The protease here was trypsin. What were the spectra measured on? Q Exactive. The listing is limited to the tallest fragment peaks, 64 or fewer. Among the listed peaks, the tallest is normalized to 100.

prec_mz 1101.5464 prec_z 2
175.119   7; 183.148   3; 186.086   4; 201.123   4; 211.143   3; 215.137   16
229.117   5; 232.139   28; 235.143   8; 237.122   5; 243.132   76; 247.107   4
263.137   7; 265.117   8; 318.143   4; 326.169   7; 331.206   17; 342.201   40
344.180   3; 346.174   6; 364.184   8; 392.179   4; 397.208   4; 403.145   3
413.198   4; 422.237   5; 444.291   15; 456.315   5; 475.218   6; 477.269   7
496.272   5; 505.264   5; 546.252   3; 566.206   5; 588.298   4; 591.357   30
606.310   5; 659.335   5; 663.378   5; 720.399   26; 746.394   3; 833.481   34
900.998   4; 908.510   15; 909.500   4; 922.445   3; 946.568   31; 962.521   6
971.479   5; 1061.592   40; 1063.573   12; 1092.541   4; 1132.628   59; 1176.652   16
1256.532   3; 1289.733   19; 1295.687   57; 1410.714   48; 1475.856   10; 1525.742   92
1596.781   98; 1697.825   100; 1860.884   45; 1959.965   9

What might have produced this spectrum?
{"LEVYTADDYADILEFLVGR": "99%"}

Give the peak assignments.
175.12  y1
232.14  y2
331.21  y3
444.29  y4
591.36  y5
720.40  y6
833.48  y7
946.57  y8
1061.59  y9
1132.63  y10
1295.69  y11
1410.71  y12
1525.74  y13
1596.78  y14
1697.83  y15
1860.88  y16
1959.97  y17
243.13  b2
342.20  b3
505.26  b4
606.31  b5
1256.53  b11
922.45  y16-NH3++
971.48  y17-H2O++
588.30  b5-H2O
659.34  b6-H2O
215.14  a2
477.27  a4
1092.54  p-H2O++
201.12  internal EV-CO
229.12  internal EV
235.14  internal VY-CO
237.12  internal YT-CO
247.11  internal YT-H2O
263.14  internal VY
265.12  internal YT
346.17  internal VYT-H2O
364.18  internal VYT
392.18  internal EVY
403.15  internal TADD

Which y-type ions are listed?
y1, y2, y3, y4, y5, y6, y7, y8, y9, y10, y11, y12, y13, y14, y15, y16 and y17.